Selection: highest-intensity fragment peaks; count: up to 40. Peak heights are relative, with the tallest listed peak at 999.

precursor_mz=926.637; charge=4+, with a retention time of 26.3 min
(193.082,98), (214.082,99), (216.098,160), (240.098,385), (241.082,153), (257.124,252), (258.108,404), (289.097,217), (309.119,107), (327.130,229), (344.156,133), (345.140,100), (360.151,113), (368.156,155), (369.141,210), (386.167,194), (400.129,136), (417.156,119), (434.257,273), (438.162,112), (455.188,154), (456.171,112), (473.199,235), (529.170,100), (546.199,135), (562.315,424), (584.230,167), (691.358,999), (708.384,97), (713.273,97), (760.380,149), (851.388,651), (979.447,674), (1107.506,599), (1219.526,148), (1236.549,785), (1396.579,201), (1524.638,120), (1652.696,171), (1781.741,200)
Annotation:
- y_2, 193.082
- b_1, 434.257
- b_2, 562.315
- b_3, 691.358
- b_4, 851.388
- b_5, 979.447
- b_6, 1107.506
- b_7, 1236.549
- b_8, 1396.579
- b_9, 1524.638
- b_10, 1652.696
- b_11, 1781.741
- y_4-H2O, 360.151
- b_7-NH3, 1219.526
- SQ internal, 216.098
- QE-H2O internal, 240.098
- QQ internal, 257.124
- QE internal, 258.108
- C(+57.02)Q internal, 289.097
- QES-H2O internal, 327.130
- SQQ internal, 344.156
- QES internal, 345.140
- QQE-H2O internal, 368.156
- QQE internal, 386.167
- C(+57.02)QQ internal, 417.156
- QQES internal, 473.199
- QEC(+57.02)Q internal, 546.199
Assignment: (+304.21)-EQEC(+57.02)QQEC(+57.02)QQESQQESQQESQQEQQGSS [strong, 90%]
Mods: a TMTpro tag on the N-terminus, carbamidomethylation on C4 and carbamidomethylation on C8
Calculated monoisotopic mass: 3702.5203 Da
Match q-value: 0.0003
Taxon: Rattus norvegicus
Measured neutral mass: 3702.519 Da
Order not fixed by the main ion series: S12-G26

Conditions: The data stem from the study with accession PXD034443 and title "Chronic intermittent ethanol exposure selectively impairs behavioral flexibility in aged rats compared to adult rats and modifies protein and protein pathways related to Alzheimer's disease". Taxon: Rattus norvegicus. Sample details: material: hippocampus; time: aged (70 weeks old at start); tmt mix: ethanol gavage and water gavage rats; fraction: 8. The sample was digested using trypsin. Spectra from Q Exactive HF.